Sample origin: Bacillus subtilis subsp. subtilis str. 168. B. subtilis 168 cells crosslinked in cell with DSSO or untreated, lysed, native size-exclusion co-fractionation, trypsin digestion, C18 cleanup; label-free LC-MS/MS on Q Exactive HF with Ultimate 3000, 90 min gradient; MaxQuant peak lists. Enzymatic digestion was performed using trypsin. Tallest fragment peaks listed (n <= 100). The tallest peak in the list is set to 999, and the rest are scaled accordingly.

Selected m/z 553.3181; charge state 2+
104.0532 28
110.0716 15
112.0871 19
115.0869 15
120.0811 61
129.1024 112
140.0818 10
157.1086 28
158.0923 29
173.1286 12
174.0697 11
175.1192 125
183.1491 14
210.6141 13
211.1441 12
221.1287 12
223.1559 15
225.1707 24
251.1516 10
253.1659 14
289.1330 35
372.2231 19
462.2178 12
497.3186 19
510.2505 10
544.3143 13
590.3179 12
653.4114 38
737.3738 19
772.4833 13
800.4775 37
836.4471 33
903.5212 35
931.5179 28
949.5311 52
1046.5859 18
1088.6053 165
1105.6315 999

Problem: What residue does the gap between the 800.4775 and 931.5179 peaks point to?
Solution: Difference 131.0404, in line with methionine (M) (residue mass 131.0405).

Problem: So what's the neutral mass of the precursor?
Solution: M = (m/z − 1.00728) × 2 = 1104.622 Da.

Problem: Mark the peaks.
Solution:
- y1 +R, 175.1192
- y4 +GFM, 510.2505
- y6 +QV, 737.3738
- y7 +V, 836.4471
- y8 +L, 949.5311
- b4, 497.3186
- b6 +VG, 653.4114
- b7 +F, 800.4775
- b8 +M, 931.5179
- y1-H2O, 157.1086
- y1-NH3, 158.0923
- y2-NH3, 289.1330
- b2-NH3, 253.1659
- a7, 772.4833
- a8, 903.5212
- parent-H2O²⁺, 544.3143
- parent, 1105.6315
- M immonium, 104.0532
- R-NH3 immonium, 112.0871
- F immonium, 120.0811

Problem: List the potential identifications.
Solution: RLVQVGFMR
Posterior probability: 99%